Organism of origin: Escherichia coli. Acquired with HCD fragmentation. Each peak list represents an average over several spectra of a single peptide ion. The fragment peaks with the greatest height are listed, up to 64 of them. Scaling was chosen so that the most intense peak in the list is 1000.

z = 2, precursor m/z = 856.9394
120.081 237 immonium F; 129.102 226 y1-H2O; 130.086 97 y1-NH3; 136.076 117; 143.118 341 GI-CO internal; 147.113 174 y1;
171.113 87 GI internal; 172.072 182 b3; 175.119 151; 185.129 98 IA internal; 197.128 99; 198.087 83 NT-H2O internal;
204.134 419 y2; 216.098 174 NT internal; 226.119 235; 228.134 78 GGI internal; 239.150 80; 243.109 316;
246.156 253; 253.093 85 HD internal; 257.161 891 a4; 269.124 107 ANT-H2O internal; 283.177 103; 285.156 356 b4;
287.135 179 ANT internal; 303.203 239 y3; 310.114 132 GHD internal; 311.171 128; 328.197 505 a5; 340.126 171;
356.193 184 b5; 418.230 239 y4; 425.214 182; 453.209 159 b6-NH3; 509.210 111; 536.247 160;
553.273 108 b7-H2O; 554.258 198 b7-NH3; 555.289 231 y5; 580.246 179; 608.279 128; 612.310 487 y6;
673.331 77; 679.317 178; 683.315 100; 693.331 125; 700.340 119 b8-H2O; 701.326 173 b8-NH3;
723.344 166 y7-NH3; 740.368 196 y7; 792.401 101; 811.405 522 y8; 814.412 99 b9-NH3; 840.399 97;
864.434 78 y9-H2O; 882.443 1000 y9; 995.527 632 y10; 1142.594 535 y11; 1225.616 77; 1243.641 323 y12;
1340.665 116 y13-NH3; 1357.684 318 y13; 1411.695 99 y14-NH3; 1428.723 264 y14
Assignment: GGGIANTFIAAQGHDVGK
Posterior probability: 99%
Modified residues: none; Elemental formula: C74H117N23O24; Intensity explained: 78%; Bonds covered: 15 of 17; Protein's organism: Escherichia coli; Order not shown by the fragments: none